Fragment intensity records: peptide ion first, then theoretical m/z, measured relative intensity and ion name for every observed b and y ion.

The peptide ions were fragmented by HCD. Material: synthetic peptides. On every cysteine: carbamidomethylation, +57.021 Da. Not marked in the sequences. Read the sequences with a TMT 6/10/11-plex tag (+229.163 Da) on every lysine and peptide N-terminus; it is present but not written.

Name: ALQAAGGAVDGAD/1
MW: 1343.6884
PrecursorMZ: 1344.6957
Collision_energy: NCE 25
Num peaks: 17
301.207 70 b1
414.291 130 b2
542.350 300 b3
613.387 400 b4
661.279 20 y8
684.424 500 b5
732.316 30 y9
741.446 220 b6
798.467 190 b7
803.353 30 y10
869.504 440 b8
931.412 40 y11
968.573 509 b9
1044.496 50 y12
1083.600 999 b10
1140.621 130 b11
1211.658 390 b12

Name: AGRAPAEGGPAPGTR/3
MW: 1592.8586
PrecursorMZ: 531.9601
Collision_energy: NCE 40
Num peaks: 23
175.119 999 y1
257.669 666 b3(2+)
276.167 69 y2
299.669 69 y6(2+)
301.207 80 b1
358.229 80 b2
430.241 655 y4
441.753 253 b7(2+)
470.264 149 b8(2+)
498.775 953 b9(2+)
501.278 149 y5
547.301 562 b10(2+)
582.820 873 b11(2+)
598.331 368 y6
655.352 241 y7
659.857 310 b13(2+)
710.381 195 b14(2+)
712.374 850 y8
841.416 356 y9
912.453 230 y10
996.542 276 b9
1009.506 597 y11
1080.543 241 y12

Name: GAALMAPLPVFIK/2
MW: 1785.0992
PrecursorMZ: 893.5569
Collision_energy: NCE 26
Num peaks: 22
287.192 40 b1
358.229 130 b2
376.276 410 y1
429.266 230 b3
489.360 130 y2
521.847 10 y7(2+)
542.350 450 b4
636.428 200 y3
673.390 519 b5
744.428 999 b6
832.549 350 y5
841.480 30 b7
945.633 20 y6
954.564 270 b8
1042.686 609 y7
1113.723 240 y8
1150.686 60 b10
1244.764 130 y9
1297.754 40 b11
1357.848 60 y10
1410.838 60 b12
1428.885 40 y11

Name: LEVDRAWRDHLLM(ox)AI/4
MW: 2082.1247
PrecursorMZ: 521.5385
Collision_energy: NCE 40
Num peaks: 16
132.102 270 y1
203.139 90 y2
343.254 60 b1
421.750 80 b5(2+)
457.584 400 b9(3+)
472.297 130 b2
503.270 799 b10(3+)
540.965 909 b11(3+)
578.660 999 b12(3+)
627.672 280 b13(3+)
651.351 30 b14(3+)
685.873 210 b9(2+)
686.392 280 b4
754.402 70 b10(2+)
810.944 40 b11(2+)
867.486 40 b12(2+)

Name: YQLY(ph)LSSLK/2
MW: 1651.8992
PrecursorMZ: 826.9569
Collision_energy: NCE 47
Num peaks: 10
376.276 599 y1
393.234 999 b1
489.360 150 y2
521.292 979 b2
576.392 140 y3
634.376 380 b3
663.424 150 y4
776.508 60 y5
877.406 110 b4
990.490 20 b5

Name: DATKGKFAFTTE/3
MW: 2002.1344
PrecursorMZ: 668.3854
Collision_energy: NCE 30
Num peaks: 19
148.060 243 y1
249.108 594 y2
345.197 999 b1
350.156 108 y3
416.234 189 b2
437.774 351 b4(2+)
466.284 81 b5(2+)
497.224 27 y4
517.282 81 b3
644.913 189 b6(2+)
718.447 135 b7(2+)
743.937 81 y9(2+)
753.966 189 b8(2+)
794.461 54 y10(2+)
827.500 243 b9(2+)
829.980 513 y11(2+)
878.024 135 b10(2+)
928.548 27 b11(2+)
1129.609 81 y8

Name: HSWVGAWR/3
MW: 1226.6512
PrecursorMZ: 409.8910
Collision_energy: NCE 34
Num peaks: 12
175.119 200 y1
184.118 80 b1(2+)
227.634 60 b2(2+)
320.674 210 b3(2+)
361.198 100 y2
367.229 340 b1
432.235 70 y3
454.261 480 b2
489.257 999 y4
588.325 370 y5
640.340 120 b3
774.405 20 y6

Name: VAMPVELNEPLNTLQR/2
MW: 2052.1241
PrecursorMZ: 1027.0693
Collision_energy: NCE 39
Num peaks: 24
175.119 140 y1
303.178 30 y2
329.239 519 b1
400.276 999 b2
416.262 40 y3
517.309 40 y4
531.316 549 b3
628.369 30 b4
631.352 30 y5
727.437 80 b5
841.489 350 y7
856.480 140 b6
969.564 50 b7
970.532 50 y8
1083.607 40 b8
1084.575 70 y9
1197.659 100 y10
1212.650 60 b9
1309.702 10 b10
1326.701 60 y11
1425.770 30 y12
1522.822 260 y13
1653.863 40 y14
1724.900 70 y15

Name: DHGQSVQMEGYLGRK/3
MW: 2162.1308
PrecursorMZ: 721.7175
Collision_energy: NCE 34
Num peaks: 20
334.172 272 b4(2+)
345.197 757 b1
376.276 999 y1
377.688 272 b5(2+)
427.222 91 b6(2+)
461.787 303 y6(2+)
482.256 303 b2
491.251 242 b7(2+)
539.278 242 b3
655.858 121 y9(2+)
667.336 242 b4
841.448 242 y13(2+)
853.437 151 b6
909.978 212 y14(2+)
922.567 212 y6
981.495 212 b7
1051.610 121 y7
1182.650 212 y8
1310.709 121 y9
1496.809 121 y11

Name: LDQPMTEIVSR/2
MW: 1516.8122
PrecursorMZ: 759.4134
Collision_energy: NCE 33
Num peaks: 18
175.119 240 y1
262.151 40 y2
343.254 559 b1
361.219 40 y3
458.281 999 b2
474.303 240 y4
586.340 480 b3
683.393 40 b4
704.394 40 y6
814.433 60 b5
915.481 50 b6
932.487 440 y8
1044.523 410 b7
1060.546 699 y9
1157.607 140 b8
1175.573 280 y10
1256.676 100 b9
1343.708 60 b10